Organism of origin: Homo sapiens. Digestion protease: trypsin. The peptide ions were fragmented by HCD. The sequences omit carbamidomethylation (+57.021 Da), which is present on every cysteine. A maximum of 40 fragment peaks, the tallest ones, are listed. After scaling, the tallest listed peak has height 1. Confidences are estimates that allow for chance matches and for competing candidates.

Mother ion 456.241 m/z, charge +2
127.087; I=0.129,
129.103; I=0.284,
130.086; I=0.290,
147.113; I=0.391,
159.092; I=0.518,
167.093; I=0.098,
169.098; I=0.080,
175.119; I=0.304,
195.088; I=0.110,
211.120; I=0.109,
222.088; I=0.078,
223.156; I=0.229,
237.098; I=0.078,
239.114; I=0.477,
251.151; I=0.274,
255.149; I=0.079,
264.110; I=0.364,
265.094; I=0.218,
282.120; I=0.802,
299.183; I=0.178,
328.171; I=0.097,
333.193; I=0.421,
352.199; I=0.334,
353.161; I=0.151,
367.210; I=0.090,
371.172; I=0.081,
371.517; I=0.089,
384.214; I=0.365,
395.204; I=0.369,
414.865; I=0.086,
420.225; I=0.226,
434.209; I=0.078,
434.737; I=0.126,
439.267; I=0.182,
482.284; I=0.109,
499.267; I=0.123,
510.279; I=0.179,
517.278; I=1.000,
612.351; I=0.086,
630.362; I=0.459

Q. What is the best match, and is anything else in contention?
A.
1) (carb)-THLPSWK: confident

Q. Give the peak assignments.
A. 129.103 is y1-18, 130.086 is y1-17, 147.113 is y1, 159.092 is Imm-W, 223.156 is internal HL-28, 251.151 is internal HL, 264.110 is b2-18, 282.120 is b2, 333.193 is y2, 353.161 is internal PSW-18, 367.210 is a3, 371.172 is internal PSW, 384.214 is y6^2+, 395.204 is b3, 420.225 is y3, 499.267 is y4-18, 517.278 is y4, 612.351 is y5-18, 630.362 is y5

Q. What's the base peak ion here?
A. Peak m/z 517.278 -> y4: the last 4 residues (PSWK), charge 1+.

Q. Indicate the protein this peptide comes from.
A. Zinc finger protein 22 (ZNF22, P17026), residues 206 to 212.

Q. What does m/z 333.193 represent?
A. The m/z 333.193 peak is y2, meaning the last 2 residues (WK), charge 1+.